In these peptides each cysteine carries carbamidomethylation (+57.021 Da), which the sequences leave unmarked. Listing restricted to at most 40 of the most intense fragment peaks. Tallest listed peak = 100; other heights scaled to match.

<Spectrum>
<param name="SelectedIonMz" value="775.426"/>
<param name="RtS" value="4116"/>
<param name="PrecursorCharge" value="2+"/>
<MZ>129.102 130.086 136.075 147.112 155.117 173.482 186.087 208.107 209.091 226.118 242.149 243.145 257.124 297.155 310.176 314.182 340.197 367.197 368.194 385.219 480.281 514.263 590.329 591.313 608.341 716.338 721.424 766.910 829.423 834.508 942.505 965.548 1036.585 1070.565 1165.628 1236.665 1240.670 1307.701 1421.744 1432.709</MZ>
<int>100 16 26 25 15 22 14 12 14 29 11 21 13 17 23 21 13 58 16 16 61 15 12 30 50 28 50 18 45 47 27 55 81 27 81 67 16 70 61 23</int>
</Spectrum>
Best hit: KNAAEAMLLQLGYK
Estimated confidence: 0.99
Monoisotopic mass: 1548.8334 Da | Matched intensity: 92% | Bonds covered: 13 of 13 | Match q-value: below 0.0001 | Protein: Double-stranded RNA-binding protein Staufen homolog 2 (STAU2, Q9NUL3) | Position in protein: 363-376 | Taxon: Homo sapiens
Marked peaks: 129.102 y1-H2O | 130.086 y1-NH3 | 136.075 imm Y | 147.112 y1 | 186.087 int. NA | 226.118 b2-NH3 | 242.149 int. LQ | 243.145 b2 | 257.124 int. NAA | 297.155 b3-NH3 | 310.176 y2 | 314.182 b3 | 367.197 y3 | 368.194 b4-NH3 | 385.219 b4 | 480.281 y4 | 514.263 b5 | 591.313 y5-NH3 | 608.341 y5 | 716.338 b7 | 721.424 y6 | 766.910 precursor-NH3 2+ | 829.423 b8 | 834.508 y7 | 942.505 b9 | 965.548 y8 | 1036.585 y9 | 1070.565 b10 | 1165.628 y10 | 1236.665 y11 | 1240.670 b12 | 1307.701 y12 | 1421.744 y13

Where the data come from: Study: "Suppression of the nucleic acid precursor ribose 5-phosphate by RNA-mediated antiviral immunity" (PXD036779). Taxon: Homo sapiens. The study asks how the antiviral kinase PKR changes host glucose metabolism, and proposes that it phosphorylates and inhibits ribose 5-phosphate isomerase A (RPIA). In this proteomics part, split-Venus-tagged RPIA was co-expressed in PKR-suppressed HEK293 cells with either wild-type PKR or kinase-dead PKR (K296R). Complexes were captured by GFP-Trap to map phosphorylated residues. Experimental condition: strain: HEK293 (PKR suppressed); material: cells; time: 48 h after transfection; extract: GFP-Trap pull-down, tryptic digest. The digesting enzyme was trypsin. These spectra were measured on Orbitrap Fusion.